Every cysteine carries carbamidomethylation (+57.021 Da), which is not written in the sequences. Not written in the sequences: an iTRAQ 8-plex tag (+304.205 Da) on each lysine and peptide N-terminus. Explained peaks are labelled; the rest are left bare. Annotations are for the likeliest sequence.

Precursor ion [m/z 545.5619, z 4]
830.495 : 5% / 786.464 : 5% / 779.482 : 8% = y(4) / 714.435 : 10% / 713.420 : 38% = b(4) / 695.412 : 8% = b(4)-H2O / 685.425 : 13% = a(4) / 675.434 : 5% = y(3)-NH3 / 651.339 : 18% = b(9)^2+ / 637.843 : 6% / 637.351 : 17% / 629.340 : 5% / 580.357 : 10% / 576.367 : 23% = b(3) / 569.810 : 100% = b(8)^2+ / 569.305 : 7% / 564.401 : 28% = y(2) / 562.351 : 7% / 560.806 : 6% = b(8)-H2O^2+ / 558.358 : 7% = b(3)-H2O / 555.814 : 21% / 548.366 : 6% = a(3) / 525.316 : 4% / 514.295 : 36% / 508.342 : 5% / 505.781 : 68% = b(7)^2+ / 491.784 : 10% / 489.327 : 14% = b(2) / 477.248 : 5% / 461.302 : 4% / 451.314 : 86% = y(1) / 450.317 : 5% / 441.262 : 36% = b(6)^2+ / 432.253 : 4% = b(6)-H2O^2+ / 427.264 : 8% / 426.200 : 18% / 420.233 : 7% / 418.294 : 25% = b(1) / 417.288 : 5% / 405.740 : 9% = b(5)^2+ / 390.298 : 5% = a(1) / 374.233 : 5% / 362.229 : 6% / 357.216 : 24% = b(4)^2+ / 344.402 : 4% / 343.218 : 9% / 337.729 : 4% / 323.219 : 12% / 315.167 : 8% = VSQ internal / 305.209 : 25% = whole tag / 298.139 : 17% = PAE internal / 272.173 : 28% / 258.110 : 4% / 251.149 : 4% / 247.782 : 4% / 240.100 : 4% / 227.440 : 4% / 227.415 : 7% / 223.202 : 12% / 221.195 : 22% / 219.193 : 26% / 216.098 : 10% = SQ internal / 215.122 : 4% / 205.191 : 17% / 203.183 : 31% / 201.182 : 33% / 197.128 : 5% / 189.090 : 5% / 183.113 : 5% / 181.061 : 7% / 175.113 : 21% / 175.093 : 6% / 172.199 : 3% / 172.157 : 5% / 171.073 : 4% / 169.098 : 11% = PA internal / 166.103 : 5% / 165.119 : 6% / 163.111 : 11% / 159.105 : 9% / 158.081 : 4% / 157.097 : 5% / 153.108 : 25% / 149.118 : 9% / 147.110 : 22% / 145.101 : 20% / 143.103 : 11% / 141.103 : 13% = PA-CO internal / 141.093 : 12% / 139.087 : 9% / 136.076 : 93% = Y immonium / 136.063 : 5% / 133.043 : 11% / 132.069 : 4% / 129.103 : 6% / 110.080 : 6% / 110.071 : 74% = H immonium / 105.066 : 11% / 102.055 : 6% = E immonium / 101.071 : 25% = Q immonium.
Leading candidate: IASHPAEQYVSQLK
Estimated probability: 99%
Modified residues: only the fixed ones
Elemental formula: C84[13C]14H159N25[15N]2O28
Calculated mass: 2178.2258 Da
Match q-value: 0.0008
Neutral mass: 2178.218 Da
Residues whose order the peaks leave open: S11-Q12

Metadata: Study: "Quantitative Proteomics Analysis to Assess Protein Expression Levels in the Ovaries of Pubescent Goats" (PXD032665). Sample source (organism): Capra hircus. Sample conditions: strain: Anhui white goat; material: ovary; itraq mix: prepubertal and pubertal ovaries. The protein sample was treated with trypsin for digestion. These spectra were measured on Q Exactive HF.